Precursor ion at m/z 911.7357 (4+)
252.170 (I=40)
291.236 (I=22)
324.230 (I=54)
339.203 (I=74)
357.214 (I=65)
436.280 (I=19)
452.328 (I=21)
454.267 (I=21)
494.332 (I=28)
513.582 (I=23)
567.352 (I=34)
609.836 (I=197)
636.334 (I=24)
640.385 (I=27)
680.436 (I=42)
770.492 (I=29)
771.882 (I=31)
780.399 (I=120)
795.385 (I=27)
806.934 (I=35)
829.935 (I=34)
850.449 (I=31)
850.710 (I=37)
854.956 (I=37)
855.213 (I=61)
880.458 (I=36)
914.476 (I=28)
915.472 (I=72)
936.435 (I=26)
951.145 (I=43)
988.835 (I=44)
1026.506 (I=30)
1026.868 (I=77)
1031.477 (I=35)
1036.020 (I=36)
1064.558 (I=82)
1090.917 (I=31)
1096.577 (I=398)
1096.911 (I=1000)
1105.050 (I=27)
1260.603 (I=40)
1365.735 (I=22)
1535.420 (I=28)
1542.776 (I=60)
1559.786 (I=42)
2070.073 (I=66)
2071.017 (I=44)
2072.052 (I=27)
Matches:
- DLKPIILGIRDNPEFYTVPEDSMETIGGVLRR (90%)
Mods: none
Monoisotopic mass: 3642.9080 Da
Intensity explained: 70%
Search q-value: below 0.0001
Protein match: Uncharacterized protein (LtaPh_2206691, A0A640KGV0)
Species: Leishmania tarentolae
Precursor neutral mass: 3642.914 Da
Order taken from the database: D1-K3, G8-Y16, P19-D21, S22-E24, T25-R32
Interpreted peaks:
252.170 (I=40) (?)
291.236 (I=22) (?)
324.230 (I=54) (internal PII)
339.203 (I=74) (b3-H2O)
357.214 (I=65) (b3)
436.280 (I=19) (y8++)
452.328 (I=21) (?)
454.267 (I=21) (b4)
494.332 (I=28) (internal PIILG)
513.582 (I=23) (?)
567.352 (I=34) (b5)
609.836 (I=197) (y11++)
636.334 (I=24) (?)
640.385 (I=27) (y6-NH3)
680.436 (I=42) (b6)
770.492 (I=29) (?)
771.882 (I=31) (y14-NH3++)
780.399 (I=120) (y14++)
795.385 (I=27) (?)
806.934 (I=35) (?)
829.935 (I=34) (y15++)
850.449 (I=31) (?)
850.710 (I=37) (?)
854.956 (I=37) (?)
855.213 (I=61) (?)
880.458 (I=36) (y16++)
914.476 (I=28) (?)
915.472 (I=72) (?)
936.435 (I=26) (?)
951.145 (I=43) (y25+++)
988.835 (I=44) (y26+++)
1026.506 (I=30) (y18-H2O++)
1026.868 (I=77) (?)
1031.477 (I=35) (?)
1036.020 (I=36) (?)
1064.558 (I=82) (?)
1090.917 (I=31) (?)
1096.577 (I=398) (y29+++)
1096.911 (I=1000) (y29+++ isotope)
1105.050 (I=27) (?)
1260.603 (I=40) (?)
1365.735 (I=22) (?)
1535.420 (I=28) (?)
1542.776 (I=60) (y14-NH3)
1559.786 (I=42) (y14)
2070.073 (I=66) (?)
2071.017 (I=44) (?)
2072.052 (I=27) (?)

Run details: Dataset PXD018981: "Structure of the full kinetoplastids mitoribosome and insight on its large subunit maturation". Species in the dataset: Leishmania tarentolae and Trypanosoma cruzi cruzi. Cleaved with trypsin. The peptide ions were fragmented by HCD; the mass spectrometer was Q Exactive.